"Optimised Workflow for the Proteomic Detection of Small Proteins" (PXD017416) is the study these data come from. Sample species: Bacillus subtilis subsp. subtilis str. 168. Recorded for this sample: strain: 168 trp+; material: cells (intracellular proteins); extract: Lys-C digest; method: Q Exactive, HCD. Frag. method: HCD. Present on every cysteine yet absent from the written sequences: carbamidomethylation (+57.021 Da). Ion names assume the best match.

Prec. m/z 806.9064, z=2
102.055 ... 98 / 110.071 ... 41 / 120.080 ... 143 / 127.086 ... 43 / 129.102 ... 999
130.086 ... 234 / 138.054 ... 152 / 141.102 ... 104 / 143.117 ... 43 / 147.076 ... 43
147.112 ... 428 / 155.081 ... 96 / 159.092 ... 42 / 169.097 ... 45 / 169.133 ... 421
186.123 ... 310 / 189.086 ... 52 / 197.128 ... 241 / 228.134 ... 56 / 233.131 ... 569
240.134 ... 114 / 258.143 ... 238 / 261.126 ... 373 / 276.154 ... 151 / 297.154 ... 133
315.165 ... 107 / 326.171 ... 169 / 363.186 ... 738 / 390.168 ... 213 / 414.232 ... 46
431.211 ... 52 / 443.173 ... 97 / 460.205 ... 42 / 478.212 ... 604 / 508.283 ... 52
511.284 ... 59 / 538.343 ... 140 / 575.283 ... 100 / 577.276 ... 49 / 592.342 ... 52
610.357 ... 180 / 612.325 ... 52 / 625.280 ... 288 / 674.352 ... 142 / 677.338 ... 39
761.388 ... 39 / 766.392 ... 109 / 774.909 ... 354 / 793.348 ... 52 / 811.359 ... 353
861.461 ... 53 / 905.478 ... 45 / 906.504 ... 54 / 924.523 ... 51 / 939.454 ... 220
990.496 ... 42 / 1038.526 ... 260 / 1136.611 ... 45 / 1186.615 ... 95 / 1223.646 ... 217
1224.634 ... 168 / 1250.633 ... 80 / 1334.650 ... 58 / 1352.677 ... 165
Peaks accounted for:
147.112,y1 +K
276.154,y2 +E
363.186,y3 +S
478.212,y4 +N(+0.98)
625.280,y5 +F
811.359,y6 +W
939.454,y7 +K
1038.526,y8 +V
1223.646,y10 +GK
612.325,y10 2+
1352.677,y11 +E
261.126,b2 +M(+15.99)L
390.168,b3 +E
575.283,b5 +GK
674.352,b6 +V
129.102,y1-H2O
130.086,y1-NH3
258.143,y2-H2O
460.205,y4-H2O
793.348,y6-H2O
197.128,b2-CH4SO
326.171,b3-CH4SO
511.284,b5-CH4SO
610.357,b6-CH4SO
924.523,b8-CH4SO
1186.615,b10-CH4SO
233.131,a2
186.123,int. GK
297.154,int. EGK-H2O
315.165,int. EGK
414.232,int. EGKV
577.276,int. KWFN(+0.98)
102.055,immonium E
120.080,immonium F
159.092,immonium W
Call: M(+15.99)LEGKVKWFN(+0.98)SEK (0.99)
Theoretical neutral mass: 1611.7967 Da
Error: +1.0 ppm
Share of listed intensity explained: 75%
Bond coverage: 10 of 12
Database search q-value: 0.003
Source protein: Cold shock protein CspB (cspB, P32081)
Location: 1-13
Taxon: Bacillus subtilis
Neutral mass: 1611.798 Da